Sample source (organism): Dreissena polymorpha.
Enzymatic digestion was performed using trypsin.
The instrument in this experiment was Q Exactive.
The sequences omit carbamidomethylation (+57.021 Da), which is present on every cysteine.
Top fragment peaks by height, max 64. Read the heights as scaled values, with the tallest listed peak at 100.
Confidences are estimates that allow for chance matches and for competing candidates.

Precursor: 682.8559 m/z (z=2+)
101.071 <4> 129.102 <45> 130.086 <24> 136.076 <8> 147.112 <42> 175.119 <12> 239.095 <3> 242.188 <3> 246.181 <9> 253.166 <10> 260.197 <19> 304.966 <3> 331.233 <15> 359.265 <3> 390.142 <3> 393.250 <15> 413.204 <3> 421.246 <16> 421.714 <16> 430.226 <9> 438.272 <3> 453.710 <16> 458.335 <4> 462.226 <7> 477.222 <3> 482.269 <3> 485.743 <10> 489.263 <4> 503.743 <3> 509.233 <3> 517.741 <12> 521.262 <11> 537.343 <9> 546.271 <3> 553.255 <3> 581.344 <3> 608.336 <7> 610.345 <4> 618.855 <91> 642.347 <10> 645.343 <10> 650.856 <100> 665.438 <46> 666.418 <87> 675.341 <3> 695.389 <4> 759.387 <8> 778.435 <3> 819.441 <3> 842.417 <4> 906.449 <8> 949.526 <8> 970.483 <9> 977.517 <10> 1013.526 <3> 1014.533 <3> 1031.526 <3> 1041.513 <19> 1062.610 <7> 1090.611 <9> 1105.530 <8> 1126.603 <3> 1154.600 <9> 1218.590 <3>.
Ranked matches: {"LRM[Oxidation]EVNM[Oxidation]QALK": 0.99}
Modifications: oxidation on M3 and oxidation on M7 | Formula: C56H101N17O18S2 | Theoretical neutral mass: 1363.6952 Da | Intensity explained: 46% | Backbone bonds with an ion: 7 of 10 | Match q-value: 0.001 | Species: Dreissena polymorpha | Neutral mass: 1363.697 Da | Stretches of unproven order: L1-E4
Peaks accounted for:
147.112 y1
260.197 y2
331.233 y3
819.441 y7
546.271 b4
645.343 b5
759.387 b6
453.710 b7++
517.741 b8++
1105.530 b9
553.255 b9++
1218.590 b10
129.102 y1-H2O
130.086 y1-NH3
242.188 y2-H2O
1031.526 y9-CH4SO
253.166 b2-NH3
482.269 b4-CH4SO
581.344 b5-CH4SO
842.417 b7-CH4SO
970.483 b8-CH4SO
509.233 b8-NH3++
1041.513 b9-CH4SO
1154.600 b10-CH4SO
650.856 precursor-CH4SO++
390.142 internal-NM[Oxidation]Q
101.071 Q immonium